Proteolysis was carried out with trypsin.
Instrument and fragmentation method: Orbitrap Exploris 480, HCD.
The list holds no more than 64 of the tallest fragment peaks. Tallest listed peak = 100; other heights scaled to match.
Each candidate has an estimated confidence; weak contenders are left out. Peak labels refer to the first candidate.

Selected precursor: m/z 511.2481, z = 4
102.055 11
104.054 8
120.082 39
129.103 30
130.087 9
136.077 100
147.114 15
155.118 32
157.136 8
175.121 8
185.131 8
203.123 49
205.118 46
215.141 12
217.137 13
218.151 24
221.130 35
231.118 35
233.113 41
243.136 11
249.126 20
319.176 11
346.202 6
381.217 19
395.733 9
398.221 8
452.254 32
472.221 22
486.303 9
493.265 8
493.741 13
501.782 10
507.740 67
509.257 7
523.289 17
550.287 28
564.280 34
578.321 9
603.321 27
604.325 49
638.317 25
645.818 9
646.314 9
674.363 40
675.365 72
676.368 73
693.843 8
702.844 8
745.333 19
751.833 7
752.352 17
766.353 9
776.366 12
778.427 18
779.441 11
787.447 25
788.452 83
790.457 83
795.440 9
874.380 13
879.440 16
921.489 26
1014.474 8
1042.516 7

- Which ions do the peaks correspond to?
  102.055 imm(E), 120.082 imm(F), 129.103 y1-18, 130.087 y1-17, 136.077 imm(Y), 147.114 y1, 218.151 y2, 221.130 a2, 231.118 b2-18, 249.126 b2, 381.217 y3, 452.254 y4, 472.221 b9(2+), 507.740 b10(2+), 523.289 y5, 550.287 y10(2+), 564.280 b11(2+), 638.317 y6, 645.818 b12(2+), 646.314 b12(2+) iso1, 693.843 b13-18(2+), 702.844 b13(2+), 751.833 b14-17(2+), 752.352 y7, 1014.474 b10

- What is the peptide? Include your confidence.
  TFGKDAHGEALYNDAAYAK
ID confidence: very high, 99%
Other candidates: none close

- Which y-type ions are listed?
  y1, y2, y3, y4, y5, y6, y7 and y10.